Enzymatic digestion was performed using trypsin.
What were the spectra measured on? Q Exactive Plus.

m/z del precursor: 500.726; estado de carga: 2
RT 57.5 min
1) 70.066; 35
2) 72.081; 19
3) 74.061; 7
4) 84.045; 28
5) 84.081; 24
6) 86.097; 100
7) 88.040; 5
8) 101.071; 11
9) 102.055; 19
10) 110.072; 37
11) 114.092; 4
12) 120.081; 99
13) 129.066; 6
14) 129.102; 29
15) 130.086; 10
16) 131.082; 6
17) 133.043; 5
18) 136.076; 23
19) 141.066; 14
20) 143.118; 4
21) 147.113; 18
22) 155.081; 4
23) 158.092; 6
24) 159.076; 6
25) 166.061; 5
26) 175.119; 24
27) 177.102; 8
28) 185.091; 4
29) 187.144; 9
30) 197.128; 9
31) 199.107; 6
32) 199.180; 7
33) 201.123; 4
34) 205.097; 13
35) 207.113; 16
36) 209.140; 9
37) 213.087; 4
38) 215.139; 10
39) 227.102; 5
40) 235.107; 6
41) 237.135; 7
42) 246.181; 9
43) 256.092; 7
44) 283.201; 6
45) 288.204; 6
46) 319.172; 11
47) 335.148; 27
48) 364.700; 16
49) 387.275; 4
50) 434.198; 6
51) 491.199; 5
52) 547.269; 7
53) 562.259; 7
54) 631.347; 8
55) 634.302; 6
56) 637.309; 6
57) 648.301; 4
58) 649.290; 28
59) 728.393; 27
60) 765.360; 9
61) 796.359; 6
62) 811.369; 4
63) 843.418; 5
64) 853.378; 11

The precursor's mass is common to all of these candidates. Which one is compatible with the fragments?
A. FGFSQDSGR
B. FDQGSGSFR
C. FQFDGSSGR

A = FGFSQDSGR. Tally of matched b and y ions: 8 for A, 2 for B and 3 for C.

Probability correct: 99%
Explained peaks: 175.119 [y1], 319.172 [y3], 434.198 [y4], 562.259 [y5], 649.290 [y6], 796.359 [y7], 853.378 [y8], 205.097 [b2], 158.092 [y1-NH3], 177.102 [a2], 84.045 [imm. Q-NH3], 88.040 [imm. D], 101.071 [imm. Q], 120.081 [imm. F]